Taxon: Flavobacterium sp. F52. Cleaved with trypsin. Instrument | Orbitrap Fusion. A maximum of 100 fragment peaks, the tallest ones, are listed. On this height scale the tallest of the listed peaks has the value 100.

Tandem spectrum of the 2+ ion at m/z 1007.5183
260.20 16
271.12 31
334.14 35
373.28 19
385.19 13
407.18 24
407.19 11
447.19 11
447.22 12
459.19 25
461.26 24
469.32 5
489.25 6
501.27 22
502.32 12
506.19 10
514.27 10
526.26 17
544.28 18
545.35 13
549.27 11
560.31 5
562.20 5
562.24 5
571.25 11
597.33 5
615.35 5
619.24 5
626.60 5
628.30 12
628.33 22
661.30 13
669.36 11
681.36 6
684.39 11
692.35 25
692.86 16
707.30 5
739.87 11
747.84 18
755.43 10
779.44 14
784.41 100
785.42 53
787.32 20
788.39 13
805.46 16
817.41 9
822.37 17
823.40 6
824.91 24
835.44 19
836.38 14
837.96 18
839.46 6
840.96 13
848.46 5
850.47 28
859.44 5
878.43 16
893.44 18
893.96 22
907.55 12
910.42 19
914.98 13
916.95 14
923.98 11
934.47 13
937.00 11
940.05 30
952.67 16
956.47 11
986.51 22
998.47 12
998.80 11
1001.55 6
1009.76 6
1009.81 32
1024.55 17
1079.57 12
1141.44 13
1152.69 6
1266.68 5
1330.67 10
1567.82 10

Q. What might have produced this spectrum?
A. GEFLPFMIGDKNYELLK 90%; or GEFIPFMIGDKNYELLK 5%

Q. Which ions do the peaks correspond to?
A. y3 (373.28); y4 (502.32); y6 (779.44); y9 (1079.57); y13 (1567.82); y13^2 (784.41); y14^2 (840.96); b3 (334.14); b4 (447.22); b5 (544.28); b7 (822.37); b16^2 (934.47); b5-H2O (526.26); internal PFMIGD (661.30)

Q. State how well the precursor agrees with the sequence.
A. Theory gives m/z 1007.5213; the error is then -3.0 ppm.

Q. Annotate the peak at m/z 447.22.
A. The identity of the m/z 447.22 peak is b4: the first 4 residues (GEFL), charge 1+.

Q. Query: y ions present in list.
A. y3, y4, y6, y9, y13 and y14.